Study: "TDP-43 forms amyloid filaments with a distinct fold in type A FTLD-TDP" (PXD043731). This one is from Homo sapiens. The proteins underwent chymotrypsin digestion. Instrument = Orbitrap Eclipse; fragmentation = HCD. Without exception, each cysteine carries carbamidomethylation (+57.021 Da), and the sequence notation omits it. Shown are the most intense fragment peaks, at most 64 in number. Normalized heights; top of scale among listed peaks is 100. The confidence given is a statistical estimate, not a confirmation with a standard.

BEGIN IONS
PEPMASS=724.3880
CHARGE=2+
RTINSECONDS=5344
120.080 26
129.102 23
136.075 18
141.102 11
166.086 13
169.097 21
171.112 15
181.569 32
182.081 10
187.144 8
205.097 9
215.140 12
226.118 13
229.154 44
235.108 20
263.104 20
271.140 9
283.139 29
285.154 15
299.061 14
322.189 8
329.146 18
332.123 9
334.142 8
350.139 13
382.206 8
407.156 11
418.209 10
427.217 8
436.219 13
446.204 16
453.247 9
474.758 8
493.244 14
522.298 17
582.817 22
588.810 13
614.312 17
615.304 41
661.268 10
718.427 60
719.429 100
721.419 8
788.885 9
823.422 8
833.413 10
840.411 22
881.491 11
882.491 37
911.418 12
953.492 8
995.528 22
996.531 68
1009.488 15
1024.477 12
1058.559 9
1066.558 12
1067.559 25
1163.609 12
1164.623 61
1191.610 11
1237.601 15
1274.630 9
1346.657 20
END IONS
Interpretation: LGNPANYPVSIRF 99%
Chemical formula: C67H102N18O18 | Monoisotopic mass: 1446.7619 Da | Error: -0.3 ppm | Backbone bonds with an ion: 9 of 12 | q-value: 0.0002 | From protein: Trafficking protein particle complex subunit 4 (TRAPPC4, Q9Y296) | Protein positions: 86-98 | Protein's organism: Homo sapiens | Measured neutral mass: 1446.761 Da
Peak labels:
120.080	imm F
136.075	imm Y
166.086	y1
171.112	b2
283.139	int(NPA)
285.154	b3
322.189	y2
382.206	b4
436.219	b5-NH3
446.204	int(PANY)
453.247	b5
522.298	y4
718.427	y6
881.491	y7
995.528	y8
1066.558	y9
1163.609	y10